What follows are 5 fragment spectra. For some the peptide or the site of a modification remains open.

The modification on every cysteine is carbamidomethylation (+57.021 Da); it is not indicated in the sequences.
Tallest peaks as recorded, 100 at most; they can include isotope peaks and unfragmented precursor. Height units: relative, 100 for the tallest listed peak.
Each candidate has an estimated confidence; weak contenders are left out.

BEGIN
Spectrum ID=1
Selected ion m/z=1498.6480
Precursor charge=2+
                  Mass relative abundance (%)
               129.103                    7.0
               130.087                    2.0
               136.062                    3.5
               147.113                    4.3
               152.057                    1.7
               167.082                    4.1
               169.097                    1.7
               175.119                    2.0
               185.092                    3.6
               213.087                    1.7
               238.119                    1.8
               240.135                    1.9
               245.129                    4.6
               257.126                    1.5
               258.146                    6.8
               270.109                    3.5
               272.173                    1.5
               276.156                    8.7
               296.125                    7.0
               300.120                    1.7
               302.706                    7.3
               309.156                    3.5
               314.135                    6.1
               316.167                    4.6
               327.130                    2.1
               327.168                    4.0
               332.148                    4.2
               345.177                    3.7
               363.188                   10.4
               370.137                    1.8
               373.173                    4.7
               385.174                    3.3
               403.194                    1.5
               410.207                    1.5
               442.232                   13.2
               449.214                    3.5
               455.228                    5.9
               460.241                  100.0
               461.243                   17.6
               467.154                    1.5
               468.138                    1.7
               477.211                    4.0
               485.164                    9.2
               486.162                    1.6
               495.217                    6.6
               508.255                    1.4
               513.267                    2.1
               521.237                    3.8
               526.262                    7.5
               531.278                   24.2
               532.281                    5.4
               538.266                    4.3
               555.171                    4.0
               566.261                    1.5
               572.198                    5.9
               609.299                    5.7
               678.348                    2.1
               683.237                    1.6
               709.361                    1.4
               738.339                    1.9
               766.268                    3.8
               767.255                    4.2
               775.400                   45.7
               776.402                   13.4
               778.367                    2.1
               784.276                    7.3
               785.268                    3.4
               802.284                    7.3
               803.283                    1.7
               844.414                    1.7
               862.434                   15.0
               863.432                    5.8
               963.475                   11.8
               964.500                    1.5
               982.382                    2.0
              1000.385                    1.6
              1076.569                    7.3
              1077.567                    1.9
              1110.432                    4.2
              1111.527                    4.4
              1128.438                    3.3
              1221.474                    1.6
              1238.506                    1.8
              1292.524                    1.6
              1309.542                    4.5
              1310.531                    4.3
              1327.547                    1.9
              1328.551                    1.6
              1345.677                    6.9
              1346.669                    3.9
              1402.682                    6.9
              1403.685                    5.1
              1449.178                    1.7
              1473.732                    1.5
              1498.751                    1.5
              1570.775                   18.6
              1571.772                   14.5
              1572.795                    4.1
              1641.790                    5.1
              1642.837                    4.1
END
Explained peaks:
460.241 → y4
775.400 → y7
531.278 → y5
1570.775 → y16
461.243 → y4 iso1
862.434 → y8
1571.772 → y16 iso1
776.402 → y7 iso1
442.232 → y4-H2O
963.475 → y9
363.188 → y3
485.164 → b5-H2O
276.156 → y2
526.262 → internal-PTQQA
1076.569 → y10
802.284 → b8-H3PO4
129.103 → y1-H2O
296.125 → internal-PSE-H2O
1402.682 → y14
1345.677 → y13
258.146 → y2-H2O
495.217 → internal-PAGPGD
314.135 → internal-PSE
572.198 → b6-H2O
455.228 → internal-PTQQ
863.432 → y8 iso1
532.281 → y5 iso1
1403.685 → y14 iso1
245.129 → internal-PF
316.167 → internal-PFA
147.113 → y1
167.082 → internal-SP-H2O
327.168 → internal-PTQ
1346.669 → y13 iso1
345.177 → y3-H2O
185.092 → internal-SP
270.109 → internal-PGD
309.156 → internal-PTQ-H2O
385.174 → internal-APSE
1128.438 → b11-H3PO4
678.348 → y6
513.267 → y5-H2O
327.130 → internal-GPGD
130.087 → y1-NH3
240.135 → internal-APA
1077.567 → y10 iso1
1327.547 → b13-H3PO4
370.137 → b4-H2O
803.283 → b8-H3PO4 iso1
169.097 → internal-AP
844.414 → y8-H2O
1000.385 → b10-H3PO4
1328.551 → b13-H3PO4 iso1
257.126 → internal-QQ
1473.732 → y15
Assignment: EGSNDSET(ph)PTQQAPAGPGDITSPFAPSEK via the M+1 peak
Assignment confidence: 0.70
Could also be: EGSNDS(ph)ETPTQQAPAGPGDITSPFAPSEK via the M+1 peak, 0.15; EGSNDSETPT(ph)QQAPAGPGDITSPFAPSEK via the M+1 peak, 0.10
Positional isomers that this scan does not fully resolve.
Organism: Neurospora crassa

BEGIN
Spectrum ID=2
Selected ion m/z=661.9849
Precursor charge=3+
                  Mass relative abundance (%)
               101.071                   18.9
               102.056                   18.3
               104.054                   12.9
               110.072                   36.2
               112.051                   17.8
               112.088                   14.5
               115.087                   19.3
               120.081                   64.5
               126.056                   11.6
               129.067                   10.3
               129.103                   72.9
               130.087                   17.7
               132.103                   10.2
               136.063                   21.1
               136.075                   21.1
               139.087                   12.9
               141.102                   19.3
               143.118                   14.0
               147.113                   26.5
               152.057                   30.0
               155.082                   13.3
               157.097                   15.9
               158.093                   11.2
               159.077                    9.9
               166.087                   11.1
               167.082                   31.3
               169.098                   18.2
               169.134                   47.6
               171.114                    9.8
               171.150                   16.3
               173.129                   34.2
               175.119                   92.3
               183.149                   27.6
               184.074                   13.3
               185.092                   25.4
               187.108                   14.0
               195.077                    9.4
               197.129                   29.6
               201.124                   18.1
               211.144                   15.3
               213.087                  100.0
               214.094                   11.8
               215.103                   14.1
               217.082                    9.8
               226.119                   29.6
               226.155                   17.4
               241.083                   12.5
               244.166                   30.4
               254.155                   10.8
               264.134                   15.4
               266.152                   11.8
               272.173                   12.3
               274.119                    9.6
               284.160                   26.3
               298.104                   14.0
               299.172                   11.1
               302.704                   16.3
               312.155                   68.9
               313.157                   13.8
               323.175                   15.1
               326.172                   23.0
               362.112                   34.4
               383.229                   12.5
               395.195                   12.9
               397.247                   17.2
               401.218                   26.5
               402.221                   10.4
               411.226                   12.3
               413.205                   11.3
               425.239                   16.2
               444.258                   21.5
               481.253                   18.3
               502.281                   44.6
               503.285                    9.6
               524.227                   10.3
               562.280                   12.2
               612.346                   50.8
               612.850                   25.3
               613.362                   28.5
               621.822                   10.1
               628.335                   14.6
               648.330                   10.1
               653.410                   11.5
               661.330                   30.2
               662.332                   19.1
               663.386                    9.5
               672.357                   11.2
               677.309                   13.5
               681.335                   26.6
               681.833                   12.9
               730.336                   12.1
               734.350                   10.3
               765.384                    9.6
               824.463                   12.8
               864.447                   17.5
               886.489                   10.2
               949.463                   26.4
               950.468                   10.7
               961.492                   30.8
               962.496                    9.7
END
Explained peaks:
175.119 → y1
502.281 → y4
110.072 → Imm-H
183.149 → a2
681.335 → y13-H3PO4^2
949.463 → y9-H3PO4
326.172 → b3
102.056 → Imm-E
397.247 → a4
425.239 → b4
211.144 → b2
112.088 → Imm-R-NH3
104.054 → Imm-M
681.833 → y13-H3PO4^2 iso1
158.093 → y1-NH3
950.468 → y9-H3PO4 iso1
524.227 → y9^2
503.285 → y4 iso1
765.384 → y7-H3PO4
Assignment: LPDVVPVSEPSHGS(ph)PMVR via the M+1 peak
Assignment confidence: 0.95
Elemental formula: C83H136N23O29PS
Monoisotopic mass: 1981.9333 Da
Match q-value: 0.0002
Organism: Neurospora crassa

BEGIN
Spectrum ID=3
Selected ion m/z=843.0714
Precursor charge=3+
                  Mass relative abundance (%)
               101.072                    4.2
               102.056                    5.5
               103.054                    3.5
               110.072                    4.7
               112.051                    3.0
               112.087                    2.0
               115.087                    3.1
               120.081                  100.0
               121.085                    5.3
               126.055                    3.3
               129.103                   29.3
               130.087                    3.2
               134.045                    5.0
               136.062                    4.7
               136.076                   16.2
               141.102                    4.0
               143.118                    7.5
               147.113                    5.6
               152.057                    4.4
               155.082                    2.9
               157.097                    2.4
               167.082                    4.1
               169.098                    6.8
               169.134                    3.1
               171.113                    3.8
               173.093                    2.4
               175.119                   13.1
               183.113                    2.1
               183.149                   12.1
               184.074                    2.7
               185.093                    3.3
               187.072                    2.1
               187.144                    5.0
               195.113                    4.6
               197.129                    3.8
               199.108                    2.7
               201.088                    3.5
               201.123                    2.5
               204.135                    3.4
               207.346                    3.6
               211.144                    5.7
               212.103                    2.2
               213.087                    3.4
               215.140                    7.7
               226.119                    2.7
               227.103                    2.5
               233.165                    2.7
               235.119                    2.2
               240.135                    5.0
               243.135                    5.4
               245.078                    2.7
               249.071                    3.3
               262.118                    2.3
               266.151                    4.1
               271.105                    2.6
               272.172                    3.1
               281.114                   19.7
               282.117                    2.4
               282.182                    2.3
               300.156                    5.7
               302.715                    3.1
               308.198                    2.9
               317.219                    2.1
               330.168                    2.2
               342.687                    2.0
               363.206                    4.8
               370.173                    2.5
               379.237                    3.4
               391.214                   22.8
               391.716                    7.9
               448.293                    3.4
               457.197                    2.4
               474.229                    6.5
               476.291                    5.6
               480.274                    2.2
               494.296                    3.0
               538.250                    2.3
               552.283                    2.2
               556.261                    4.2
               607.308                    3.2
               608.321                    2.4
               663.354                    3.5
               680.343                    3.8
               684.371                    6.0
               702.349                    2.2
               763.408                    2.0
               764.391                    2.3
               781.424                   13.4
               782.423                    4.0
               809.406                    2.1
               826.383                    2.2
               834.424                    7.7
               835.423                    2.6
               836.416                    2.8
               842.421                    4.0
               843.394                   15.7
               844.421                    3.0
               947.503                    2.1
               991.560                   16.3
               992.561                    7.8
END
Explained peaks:
391.214 → y7^2
991.560 → y9
781.424 → y7
175.119 → y1
391.716 → y7^2 iso1
992.561 → y9 iso1
474.229 → y4
684.371 → y6
101.072 → Imm-Q
782.423 → y7 iso1
184.074 → b2-H2O
271.105 → b3-H2O
370.173 → b4-H2O
457.197 → y4-NH3
764.391 → y7-NH3
763.408 → y7-H2O
342.687 → y6^2
112.087 → Imm-R-NH3
Assignment: SNSVQS(ph)LPS(ph)PPPAIPLPPLPSDR via the M+1 peak
Assignment confidence: 0.40
Could also be: SNS(ph)VQSLPS(ph)PPPAIPLPPLPSDR via the M+1 peak, 0.15; S(ph)NSVQSLPS(ph)PPPAIPLPPLPSDR via the M+1 peak, 0.15; S(ph)NSVQS(ph)LPSPPPAIPLPPLPSDR via the M+1 peak, 0.05
Positional isomers that this scan does not fully resolve.

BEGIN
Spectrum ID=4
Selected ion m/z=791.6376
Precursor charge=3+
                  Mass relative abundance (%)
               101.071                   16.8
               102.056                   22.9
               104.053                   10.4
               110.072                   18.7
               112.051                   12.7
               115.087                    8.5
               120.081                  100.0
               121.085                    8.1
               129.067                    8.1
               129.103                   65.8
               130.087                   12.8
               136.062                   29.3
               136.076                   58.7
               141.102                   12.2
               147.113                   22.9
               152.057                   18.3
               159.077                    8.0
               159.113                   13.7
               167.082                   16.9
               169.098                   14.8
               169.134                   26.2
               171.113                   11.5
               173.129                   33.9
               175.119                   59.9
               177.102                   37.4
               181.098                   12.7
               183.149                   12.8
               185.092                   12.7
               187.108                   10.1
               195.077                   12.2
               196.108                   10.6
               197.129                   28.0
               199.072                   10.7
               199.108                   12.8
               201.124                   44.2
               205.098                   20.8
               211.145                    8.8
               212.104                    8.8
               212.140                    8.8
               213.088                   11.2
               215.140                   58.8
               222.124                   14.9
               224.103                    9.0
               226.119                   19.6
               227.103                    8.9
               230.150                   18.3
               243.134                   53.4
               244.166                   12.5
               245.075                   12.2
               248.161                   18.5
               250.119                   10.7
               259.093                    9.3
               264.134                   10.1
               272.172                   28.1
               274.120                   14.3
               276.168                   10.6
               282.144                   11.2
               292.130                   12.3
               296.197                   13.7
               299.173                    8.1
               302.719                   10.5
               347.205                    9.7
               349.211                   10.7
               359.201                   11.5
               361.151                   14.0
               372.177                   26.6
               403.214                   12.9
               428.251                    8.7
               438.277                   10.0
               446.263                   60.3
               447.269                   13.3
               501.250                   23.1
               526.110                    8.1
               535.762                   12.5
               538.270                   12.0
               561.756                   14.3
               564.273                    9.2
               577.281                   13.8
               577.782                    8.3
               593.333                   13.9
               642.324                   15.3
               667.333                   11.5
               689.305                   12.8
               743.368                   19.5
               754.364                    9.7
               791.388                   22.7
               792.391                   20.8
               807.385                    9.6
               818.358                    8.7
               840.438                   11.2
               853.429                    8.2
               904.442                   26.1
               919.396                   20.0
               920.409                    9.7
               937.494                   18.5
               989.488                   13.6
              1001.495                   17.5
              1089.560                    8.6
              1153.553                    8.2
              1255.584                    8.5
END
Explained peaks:
120.081 → Imm-F
129.103 → y1-H2O
446.263 → y4
215.140 → a2
243.134 → b2
372.177 → b3
147.113 → y1
102.056 → Imm-E
248.161 → y2
230.150 → y2-H2O
593.333 → y5
447.269 → y4 iso1
130.087 → y1-NH3
349.211 → y3
104.053 → Imm-M
428.251 → y4-H2O
121.085 → Imm-F iso1
Assignment: LEELFDEM(ox)DS(ph)DDDEFPTTK via the M+1 peak
Assignment confidence: 0.90
Elemental formula: C97H143N20O45PS
Monoisotopic mass: 2370.8975 Da
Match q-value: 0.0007
Organism: Neurospora crassa

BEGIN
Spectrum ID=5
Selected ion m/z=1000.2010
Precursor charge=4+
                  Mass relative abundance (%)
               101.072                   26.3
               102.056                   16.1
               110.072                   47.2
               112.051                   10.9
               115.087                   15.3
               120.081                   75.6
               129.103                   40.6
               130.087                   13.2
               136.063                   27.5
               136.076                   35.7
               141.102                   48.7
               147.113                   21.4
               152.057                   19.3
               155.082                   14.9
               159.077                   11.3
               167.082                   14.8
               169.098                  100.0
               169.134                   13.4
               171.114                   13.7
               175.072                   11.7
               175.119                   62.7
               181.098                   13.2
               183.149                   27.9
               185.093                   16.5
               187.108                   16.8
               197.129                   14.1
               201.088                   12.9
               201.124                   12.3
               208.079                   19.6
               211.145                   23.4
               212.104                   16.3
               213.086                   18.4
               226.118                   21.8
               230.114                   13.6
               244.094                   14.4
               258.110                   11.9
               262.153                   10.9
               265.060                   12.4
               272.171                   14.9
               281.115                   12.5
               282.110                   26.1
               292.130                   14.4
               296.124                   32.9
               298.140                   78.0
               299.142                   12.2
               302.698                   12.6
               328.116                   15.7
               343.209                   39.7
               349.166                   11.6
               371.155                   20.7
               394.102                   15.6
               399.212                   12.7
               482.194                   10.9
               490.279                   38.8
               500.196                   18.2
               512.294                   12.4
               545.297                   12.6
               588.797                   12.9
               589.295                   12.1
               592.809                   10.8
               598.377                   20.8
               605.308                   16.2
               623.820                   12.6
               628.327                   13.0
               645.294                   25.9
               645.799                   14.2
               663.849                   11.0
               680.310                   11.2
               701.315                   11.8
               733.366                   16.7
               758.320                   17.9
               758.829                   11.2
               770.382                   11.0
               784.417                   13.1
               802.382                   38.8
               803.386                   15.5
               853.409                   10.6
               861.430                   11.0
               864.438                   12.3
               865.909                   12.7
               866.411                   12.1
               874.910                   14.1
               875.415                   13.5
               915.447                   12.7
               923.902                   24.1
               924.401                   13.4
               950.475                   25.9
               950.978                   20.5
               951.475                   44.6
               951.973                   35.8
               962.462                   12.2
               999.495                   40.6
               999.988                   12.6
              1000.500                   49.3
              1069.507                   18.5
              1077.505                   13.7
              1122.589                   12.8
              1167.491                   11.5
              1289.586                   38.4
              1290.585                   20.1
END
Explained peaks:
120.081 → Imm-F
175.119 → y1
110.072 → Imm-H
343.209 → y3
490.279 → y4
1289.586 → y11
296.124 → b3-H3PO4
101.072 → Imm-Q
645.294 → y11^2
1290.585 → y11 iso1
733.366 → y6
605.308 → y5
102.056 → Imm-E
328.116 → internal-PDD
394.102 → b3
167.082 → b2-H3PO4
645.799 → y11^2 iso1
1077.505 → y9
265.060 → b2
962.462 → y8
701.315 → y12-NH3^2
861.430 → y7
Assignment: S(ph)PEFSTNGTDQAEQEVHLGSSALLEPDDTQQDFPAR via the M+1 peak
Assignment confidence: 0.50
Could also be: S(ph)PEFSTN(deam)GTDQAEQEVHLGSSALLEPDDTQQDFPAR, 0.25
The 1 Da shift has two readings: isotope or deamidation.

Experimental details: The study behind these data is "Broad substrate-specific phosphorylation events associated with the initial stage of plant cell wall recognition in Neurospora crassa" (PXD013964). Sample species: Neurospora crassa. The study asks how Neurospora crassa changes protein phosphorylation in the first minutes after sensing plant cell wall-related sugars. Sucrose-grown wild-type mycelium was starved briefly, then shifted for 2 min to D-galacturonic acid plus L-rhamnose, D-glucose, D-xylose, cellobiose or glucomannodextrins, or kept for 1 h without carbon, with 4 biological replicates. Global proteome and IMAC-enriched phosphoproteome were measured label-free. Enzyme used for proteolysis: trypsin. Instrument | Q Exactive.